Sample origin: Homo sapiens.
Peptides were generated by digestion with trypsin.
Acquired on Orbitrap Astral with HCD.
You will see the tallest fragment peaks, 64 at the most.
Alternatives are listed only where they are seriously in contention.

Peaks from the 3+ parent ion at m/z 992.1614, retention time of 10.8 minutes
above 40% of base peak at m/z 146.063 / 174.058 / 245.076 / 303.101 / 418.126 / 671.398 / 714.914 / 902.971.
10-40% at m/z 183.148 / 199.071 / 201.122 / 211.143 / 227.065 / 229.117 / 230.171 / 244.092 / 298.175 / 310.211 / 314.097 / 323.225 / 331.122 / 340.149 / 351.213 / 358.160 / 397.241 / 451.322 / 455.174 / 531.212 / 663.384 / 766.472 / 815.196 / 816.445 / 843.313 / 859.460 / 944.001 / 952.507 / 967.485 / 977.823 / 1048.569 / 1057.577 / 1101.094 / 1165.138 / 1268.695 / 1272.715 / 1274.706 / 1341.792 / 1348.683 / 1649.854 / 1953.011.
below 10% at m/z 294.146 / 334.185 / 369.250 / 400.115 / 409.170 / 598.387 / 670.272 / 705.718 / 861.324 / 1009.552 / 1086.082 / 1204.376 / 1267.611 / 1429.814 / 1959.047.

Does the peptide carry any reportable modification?
Yes, the peptide is modified: acetylation on the N-terminus and a TMTpro tag on K24.

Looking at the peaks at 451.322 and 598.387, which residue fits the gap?
It works out to 147.065, which fits phenylalanine (F) (residue mass 147.068).

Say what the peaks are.
451.322,y(1) +K[+304.2071]
598.387,y(2) +F
766.472,y(4) +PA
1341.792,y(9)
671.398,y(9) 2+
714.914,y(10) 2+ +S
859.460,y(13) 2+ +SSD
902.971,y(14) 2+ +S
952.507,y(15) 2+ +V
1057.577,y(17) 2+ +PL
1101.094,y(18) 2+ +S
174.058,b(1) +[+42.0106]-M
303.101,b(2) +E
418.126,b(3) +D
531.212,b(4) +L
861.324,b(7) +DQS
944.001,y(15)-NH3 2+
1048.569,y(17)-H2O 2+
400.115,b(3)-H2O
843.313,b(7)-H2O
146.063,a(1)
183.148,int. PL-CO
201.122,int. DL-CO
211.143,int. PL
227.065,int. ED-H2O
229.117,int. DL
244.092,int. DQ
245.076,int. ED
298.175,int. SPL
310.211,int. PLV
331.122,int. DQS
340.149,int. EDL-H2O
351.213,int. PPR
358.160,int. EDL
397.241,int. SPLV

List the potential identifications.
[+42.0106]-MEDLDQSPLVSSSDSPPRPQPAFK[+304.2071]
Confidence in the match: 99%
Alternative assignments: nothing close

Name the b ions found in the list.
b1, b2, b3, b4 and b7.